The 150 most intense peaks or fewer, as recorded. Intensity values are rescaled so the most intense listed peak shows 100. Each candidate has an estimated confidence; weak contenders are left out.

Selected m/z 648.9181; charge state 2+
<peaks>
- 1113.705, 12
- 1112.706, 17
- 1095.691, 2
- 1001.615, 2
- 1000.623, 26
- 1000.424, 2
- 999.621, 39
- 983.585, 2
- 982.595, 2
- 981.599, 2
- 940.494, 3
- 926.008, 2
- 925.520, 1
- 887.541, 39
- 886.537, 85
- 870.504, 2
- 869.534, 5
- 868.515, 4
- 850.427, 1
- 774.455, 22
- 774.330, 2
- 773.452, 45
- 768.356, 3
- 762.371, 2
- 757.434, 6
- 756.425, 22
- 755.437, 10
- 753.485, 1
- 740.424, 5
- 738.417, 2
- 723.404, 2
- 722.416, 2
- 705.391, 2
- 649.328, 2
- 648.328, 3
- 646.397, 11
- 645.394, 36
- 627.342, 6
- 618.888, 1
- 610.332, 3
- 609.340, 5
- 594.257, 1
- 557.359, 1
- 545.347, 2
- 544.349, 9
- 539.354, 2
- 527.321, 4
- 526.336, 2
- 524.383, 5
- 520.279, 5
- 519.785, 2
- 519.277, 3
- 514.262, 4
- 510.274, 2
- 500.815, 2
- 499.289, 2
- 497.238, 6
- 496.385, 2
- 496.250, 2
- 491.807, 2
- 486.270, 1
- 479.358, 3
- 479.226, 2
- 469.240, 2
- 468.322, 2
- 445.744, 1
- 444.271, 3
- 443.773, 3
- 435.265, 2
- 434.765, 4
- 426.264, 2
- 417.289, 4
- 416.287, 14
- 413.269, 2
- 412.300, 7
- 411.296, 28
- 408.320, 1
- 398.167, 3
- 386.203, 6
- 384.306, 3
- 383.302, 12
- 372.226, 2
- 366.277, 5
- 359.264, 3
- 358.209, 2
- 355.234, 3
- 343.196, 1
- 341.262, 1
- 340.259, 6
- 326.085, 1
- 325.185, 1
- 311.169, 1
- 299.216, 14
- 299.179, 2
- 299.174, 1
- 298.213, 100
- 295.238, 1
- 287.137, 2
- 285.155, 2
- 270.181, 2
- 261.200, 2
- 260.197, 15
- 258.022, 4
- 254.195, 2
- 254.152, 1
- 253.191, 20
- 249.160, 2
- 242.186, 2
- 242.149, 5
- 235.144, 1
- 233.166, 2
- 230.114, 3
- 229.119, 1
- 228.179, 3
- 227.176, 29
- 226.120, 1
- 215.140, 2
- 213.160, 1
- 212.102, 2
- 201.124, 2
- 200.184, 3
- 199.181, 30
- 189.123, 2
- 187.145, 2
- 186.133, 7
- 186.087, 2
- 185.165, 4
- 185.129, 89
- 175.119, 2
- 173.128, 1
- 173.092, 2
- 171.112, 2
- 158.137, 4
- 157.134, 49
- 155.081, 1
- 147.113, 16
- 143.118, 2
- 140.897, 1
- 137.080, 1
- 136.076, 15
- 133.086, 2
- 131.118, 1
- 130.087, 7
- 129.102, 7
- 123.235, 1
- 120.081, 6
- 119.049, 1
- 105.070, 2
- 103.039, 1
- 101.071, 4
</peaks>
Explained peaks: 101.071 [Q immonium], 129.102 [y1-H2O], 130.087 [y1-NH3], 147.113 [y1], 157.134 [a2], 158.137 [a2 13C], 185.129 [b2], 185.165 [internal-VI-CO], 186.087 [internal-QG], 186.133 [b2 13C], 199.181 [internal-LL-CO], 200.184 [internal-LL-CO 13C], 212.102 [internal-QT-H2O], 213.160 [internal-VI], 227.176 [internal-LL], 228.179 [internal-LL 13C], 230.114 [internal-QT], 242.149 [internal-LQ], 242.186 [y2-H2O], 260.197 [y2], 261.200 [y2 13C], 270.181 [internal-GVI], 285.155 [internal-QGV], 287.137 [internal-TQG], 298.213 [b3], 299.216 [b3 13C], 325.185 [internal-LQT-H2O], 340.259 [internal-LLL], 341.262 [internal-LLL 13C], 343.196 [internal-LQT], 355.234 [internal-LLQ], 359.264 [y3], 383.302 [a4], 384.306 [a4 13C], 386.203 [internal-TQGV], 411.296 [b4], 412.300 [b4 13C], 416.287 [y4], 417.289 [y4 13C], 434.765 [y8-H2O++], 435.265 [y8-H2O++ 13C], 443.773 [y8++], 444.271 [y8++ 13C], 468.322 [internal-LLLQ], 496.385 [a5], 524.383 [b5], 527.321 [y5-NH3], 544.349 [y5], 645.394 [y6], 646.397 [y6 13C], 753.485 [b7], 755.437 [y7-H2O], 756.425 [y7-NH3], 757.434 [y7-NH3 13C], 773.452 [y7], 774.455 [y7 13C], 886.537 [y8], 887.541 [y8 13C], 982.595 [y9-NH3], 999.621 [y9], 1000.623 [y9 13C], 1112.706 [y10], 1113.705 [y10 13C]
Candidates:
1. ALLLLQTQGVIK (99%)
Modified residues: none
Molecular formula: C60H109N15O16
Monoisotopic mass: 1295.8177 Da
Error: +3.1 ppm
Source protein: Lipoprotein (C7S16_3054, A0AAW9D3Y0)
Order taken from the database: A1-L2

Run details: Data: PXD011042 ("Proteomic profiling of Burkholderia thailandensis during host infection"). Species listed for the study: Homo sapiens and Burkholderia thailandensis. Click reaction with biotin-alkyne and streptavidin enrichment; short SDS-PAGE lane cut into 10 bands, in-gel trypsin digestion; nanoLC C18 coupled to Q Exactive, data-dependent top-15, label-free spectral counting. Sample details: extract: total lysate (input); fraction: gel band 9. The digesting enzyme was trypsin. The instrument in this experiment was Q Exactive.